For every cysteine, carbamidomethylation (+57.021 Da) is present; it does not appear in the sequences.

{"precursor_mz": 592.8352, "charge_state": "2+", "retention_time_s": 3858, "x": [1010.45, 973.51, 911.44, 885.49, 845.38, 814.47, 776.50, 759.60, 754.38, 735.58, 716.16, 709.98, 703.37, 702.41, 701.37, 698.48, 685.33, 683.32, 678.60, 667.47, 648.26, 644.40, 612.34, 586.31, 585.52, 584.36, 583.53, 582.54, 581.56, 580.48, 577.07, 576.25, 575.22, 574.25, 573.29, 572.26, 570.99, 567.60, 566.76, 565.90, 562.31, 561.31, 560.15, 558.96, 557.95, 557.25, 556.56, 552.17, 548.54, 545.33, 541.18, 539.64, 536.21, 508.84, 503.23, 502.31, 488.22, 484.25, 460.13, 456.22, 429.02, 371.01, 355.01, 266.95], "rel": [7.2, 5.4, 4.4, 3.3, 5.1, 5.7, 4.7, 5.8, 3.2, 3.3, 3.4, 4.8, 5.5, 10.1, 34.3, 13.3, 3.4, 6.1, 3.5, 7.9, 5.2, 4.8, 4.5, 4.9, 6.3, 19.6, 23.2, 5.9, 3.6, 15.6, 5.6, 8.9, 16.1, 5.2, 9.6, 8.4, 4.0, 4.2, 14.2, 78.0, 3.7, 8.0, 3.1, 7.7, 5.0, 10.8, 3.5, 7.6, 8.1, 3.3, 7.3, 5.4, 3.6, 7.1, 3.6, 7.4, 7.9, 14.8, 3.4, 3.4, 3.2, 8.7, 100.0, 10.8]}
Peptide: DLAALGAADLVR, 0.99
Modifications: none; Elemental formula: C51H89N15O17; Mass error: -0.2 ppm; Intensity explained: 20%; Precursor neutral mass: 1183.656 Da; Residues whose order the peaks leave open: D1-A3, D9-L10
Assignments: 701.37 [y7], 484.25 [b5], 702.41 [y7 iso1], 573.29 [y5], 371.01 [b4], 502.31 [y4], 541.18 [b6], 1010.45 [b11], 814.47 [y8], 644.40 [y6], 612.34 [b7], 911.44 [b10], 456.22 [a5], 885.49 [y9]

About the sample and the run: The enzyme used for digestion was trypsin. Tandem mass spectra were obtained by CID. Fragment masses are of low resolution, good to about 0.5 m/z.